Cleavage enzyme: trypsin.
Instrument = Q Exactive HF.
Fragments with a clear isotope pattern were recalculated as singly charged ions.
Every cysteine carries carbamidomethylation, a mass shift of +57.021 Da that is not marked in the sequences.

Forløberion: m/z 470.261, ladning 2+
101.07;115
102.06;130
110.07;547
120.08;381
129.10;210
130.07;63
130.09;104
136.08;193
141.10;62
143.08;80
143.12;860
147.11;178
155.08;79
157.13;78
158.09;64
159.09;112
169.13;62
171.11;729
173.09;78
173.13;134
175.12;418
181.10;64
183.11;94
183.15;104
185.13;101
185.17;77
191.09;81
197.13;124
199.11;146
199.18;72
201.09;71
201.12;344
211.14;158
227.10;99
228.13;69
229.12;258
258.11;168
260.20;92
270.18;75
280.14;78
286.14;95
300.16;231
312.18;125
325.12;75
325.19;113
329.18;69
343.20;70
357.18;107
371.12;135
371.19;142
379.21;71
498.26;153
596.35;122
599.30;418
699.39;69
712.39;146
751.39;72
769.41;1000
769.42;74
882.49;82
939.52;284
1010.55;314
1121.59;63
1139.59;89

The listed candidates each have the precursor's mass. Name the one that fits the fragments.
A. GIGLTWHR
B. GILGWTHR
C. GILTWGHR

Result: A, GIGLTWHR. The counts of b and y ions that match are 10 for A, 7 for B and 5 for C.

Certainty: 0.99
Assignments: 175.12 = y1+, 312.18 = y2+, 498.26 = y3+, 599.30 = y4+, 300.16 = y4++, 712.39 = y5+, 769.41 = y6+, 882.49 = y7+, 171.11 = b2+, 228.13 = b3+, 158.09 = y1-NH3+, 751.39 = y6-H2O+, 143.12 = a2+, 939.52 = precursor+, 110.07 = imm. H, 159.09 = imm. W